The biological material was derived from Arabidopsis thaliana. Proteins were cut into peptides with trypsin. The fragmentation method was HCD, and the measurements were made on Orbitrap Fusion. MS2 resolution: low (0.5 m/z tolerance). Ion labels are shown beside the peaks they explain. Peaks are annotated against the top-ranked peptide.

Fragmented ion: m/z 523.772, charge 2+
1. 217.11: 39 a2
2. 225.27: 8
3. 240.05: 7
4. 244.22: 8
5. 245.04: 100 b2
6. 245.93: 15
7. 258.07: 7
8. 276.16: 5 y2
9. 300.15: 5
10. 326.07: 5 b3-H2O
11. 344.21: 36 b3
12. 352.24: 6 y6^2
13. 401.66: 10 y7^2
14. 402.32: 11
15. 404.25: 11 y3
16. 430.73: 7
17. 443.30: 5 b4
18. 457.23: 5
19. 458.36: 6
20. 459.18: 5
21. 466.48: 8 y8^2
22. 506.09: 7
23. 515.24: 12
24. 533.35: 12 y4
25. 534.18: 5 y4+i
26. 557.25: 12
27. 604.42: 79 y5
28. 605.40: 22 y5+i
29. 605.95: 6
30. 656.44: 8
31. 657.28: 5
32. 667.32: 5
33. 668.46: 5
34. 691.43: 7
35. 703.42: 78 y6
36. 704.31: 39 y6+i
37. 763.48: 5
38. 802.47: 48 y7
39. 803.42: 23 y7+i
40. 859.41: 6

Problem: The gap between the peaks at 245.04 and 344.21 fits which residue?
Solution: gap=99.17; residue=valine (V); residue mass=99.07

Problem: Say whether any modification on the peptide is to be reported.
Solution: No, none.

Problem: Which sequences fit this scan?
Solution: DEVVAEKEK
Probability correct: 0.99

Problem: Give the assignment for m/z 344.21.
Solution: It is b3 at m/z 344.21: the first 3 residues (DEV), charge 1+.